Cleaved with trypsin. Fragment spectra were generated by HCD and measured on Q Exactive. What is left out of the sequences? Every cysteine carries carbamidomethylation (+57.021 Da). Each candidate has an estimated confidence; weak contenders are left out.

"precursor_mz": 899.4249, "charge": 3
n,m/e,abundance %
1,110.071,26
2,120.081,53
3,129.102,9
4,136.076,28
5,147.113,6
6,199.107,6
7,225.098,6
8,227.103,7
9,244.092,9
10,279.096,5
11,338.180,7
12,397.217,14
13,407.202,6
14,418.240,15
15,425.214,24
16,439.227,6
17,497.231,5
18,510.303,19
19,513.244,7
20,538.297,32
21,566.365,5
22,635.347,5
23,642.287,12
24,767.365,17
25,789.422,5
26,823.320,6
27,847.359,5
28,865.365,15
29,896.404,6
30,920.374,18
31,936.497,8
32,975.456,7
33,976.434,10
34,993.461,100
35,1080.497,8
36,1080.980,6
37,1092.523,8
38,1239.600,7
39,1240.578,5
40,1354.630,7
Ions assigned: 110.071: H immonium, 120.081: F immonium, 129.102: y1-H2O+, 136.076: Y immonium, 147.113: y1+, 199.107: PE-CO internal, 225.098: SH internal, 227.103: PE internal, 244.092: NE internal, 279.096: YD internal, 338.180: SHL internal, 397.217: a4+, 407.202: b4-H2O+, 418.240: y3+, 425.214: b4+, 439.227: TSHL internal, 497.231: y8++, 510.303: a5+, 513.244: PPGFN internal, 538.297: b5+, 635.347: b6+, 642.287: PPGFNE internal, 767.365: y6+, 789.422: b8+, 896.404: y7+, 936.497: b9+, 975.456: y8-H2O+, 976.434: y8-NH3+, 993.461: y8+, 1092.523: y9+, 1239.600: y10+, 1354.630: y11+
Peptide matches:
* VTSHLPPGFNEYDFVPESFDRDK	0.99
Precursor error: -1.0 ppm | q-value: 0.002 | Precursor neutral mass: 2695.253 Da | Residues the ladder does not order: V1-H4, P7-G8, N10-Y12, S18-D20, R21-D22